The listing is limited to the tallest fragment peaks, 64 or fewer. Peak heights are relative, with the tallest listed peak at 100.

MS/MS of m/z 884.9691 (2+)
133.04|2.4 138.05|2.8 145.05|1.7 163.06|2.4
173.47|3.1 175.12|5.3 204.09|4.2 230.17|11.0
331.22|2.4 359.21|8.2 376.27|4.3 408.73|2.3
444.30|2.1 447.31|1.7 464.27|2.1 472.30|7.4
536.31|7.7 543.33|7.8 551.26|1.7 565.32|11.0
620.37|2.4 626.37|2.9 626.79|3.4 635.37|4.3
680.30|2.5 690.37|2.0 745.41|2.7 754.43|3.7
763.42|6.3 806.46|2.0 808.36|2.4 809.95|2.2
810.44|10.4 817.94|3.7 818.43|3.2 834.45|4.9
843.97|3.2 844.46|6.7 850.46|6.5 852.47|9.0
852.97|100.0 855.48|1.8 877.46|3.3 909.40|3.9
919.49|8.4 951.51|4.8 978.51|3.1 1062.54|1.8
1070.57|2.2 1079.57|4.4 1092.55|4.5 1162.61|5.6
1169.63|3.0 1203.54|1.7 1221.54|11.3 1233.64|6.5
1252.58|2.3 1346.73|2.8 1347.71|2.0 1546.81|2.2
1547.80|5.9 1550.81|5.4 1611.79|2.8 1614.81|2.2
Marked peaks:
133.04	imm. C(cam)
230.17	tag ion
331.22	a1
359.21	b1
376.27	y1
444.30	a2
472.30	b2
536.31	y2
543.33	b3
626.37	b4-CH4SO
635.37	y3
690.37	b4
754.43	b5-CH4SO
818.43	b5
850.46	y5
852.97	prec-CH4SO(2+)
855.48	b6-CH4SO
951.51	y6
1062.54	y7-NH3
1070.57	b8-CH4SO
1079.57	y7
1162.61	y8-CH4SO
1169.63	b9-CH4SO
1233.64	b9
1346.73	y10-CH4SO
Leading candidate: (+229.16)-ELAM(+15.99)QTSQVC(+57.02)K(+229.16) (prob. 0.99)
Mods: a TMT 6/10/11-plex tag on the N-terminus, oxidation on M4, carbamidomethylation on C10 and a TMT 6/10/11-plex tag on K11; Chemical formula: C68[13C]8H131N17[15N]2O24S2; Intensity explained: 57%; Backbone bonds with an ion: 9 of 10; Protein match: ATP-dependent RNA helicase DHH1 (CTHT_0018310, G0S2S5); Position in protein: 121-131; Neutral mass: 1767.924 Da

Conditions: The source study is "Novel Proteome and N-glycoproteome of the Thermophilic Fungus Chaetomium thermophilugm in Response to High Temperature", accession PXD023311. Source species: Thermochaetoides thermophila. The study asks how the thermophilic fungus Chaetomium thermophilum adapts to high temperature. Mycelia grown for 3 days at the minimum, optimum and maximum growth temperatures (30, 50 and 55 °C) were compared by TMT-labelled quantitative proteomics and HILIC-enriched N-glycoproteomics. The sample: strain: CGMCC 3.17990; material: mycelium; medium: CCM medium; time: 3 days growth; temperature: 30, 50 and 55 °C mixed in one TMT set; fraction: 2. Proteolytic enzyme: trypsin. Fragmentation by HCD; spectra measured on Q Exactive Plus.